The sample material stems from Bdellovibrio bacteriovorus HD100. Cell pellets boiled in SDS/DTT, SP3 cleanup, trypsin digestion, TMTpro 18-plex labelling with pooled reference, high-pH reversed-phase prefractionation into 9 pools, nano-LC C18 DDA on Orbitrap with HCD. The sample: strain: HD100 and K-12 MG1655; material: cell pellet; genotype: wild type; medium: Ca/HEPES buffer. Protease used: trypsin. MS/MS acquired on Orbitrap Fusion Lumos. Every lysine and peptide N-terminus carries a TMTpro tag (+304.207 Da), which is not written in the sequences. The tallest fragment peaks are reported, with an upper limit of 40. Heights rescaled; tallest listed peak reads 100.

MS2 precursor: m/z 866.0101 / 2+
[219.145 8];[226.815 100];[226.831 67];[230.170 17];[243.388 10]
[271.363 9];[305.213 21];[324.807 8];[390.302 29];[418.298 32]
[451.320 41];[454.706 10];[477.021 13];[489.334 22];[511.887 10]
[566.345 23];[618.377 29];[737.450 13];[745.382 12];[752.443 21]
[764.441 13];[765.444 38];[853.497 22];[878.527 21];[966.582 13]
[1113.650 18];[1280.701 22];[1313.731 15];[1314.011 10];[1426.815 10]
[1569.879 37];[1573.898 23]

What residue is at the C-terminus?
Lysine, K.

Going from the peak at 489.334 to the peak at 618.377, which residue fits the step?
Taking the difference yields 129.043, in agreement with glutamate (E), residue mass 129.043.

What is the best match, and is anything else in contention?
IAEFLTSVDK (99%)

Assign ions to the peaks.
305.213 tag ion, 390.302 a1, 418.298 b1, 451.320 y1, 489.334 b2, 566.345 y2, 618.377 b3, 737.450 a4, 752.443 y4, 765.444 b4, 853.497 y5, 878.527 b5, 966.582 y6, 1113.650 y7, 1280.701 b9, 1313.731 y9

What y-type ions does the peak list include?
y1, y2, y4, y5, y6, y7 and y9.

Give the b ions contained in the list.
b1, b2, b3, b4, b5 and b9.

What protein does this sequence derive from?
Type I restriction-modification system, S subunit (hsdS, Q6MH62), residues 164 to 173.

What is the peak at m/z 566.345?
The peak at m/z 566.345 comes from y2, that is, the last 2 residues (DK), charge 1+.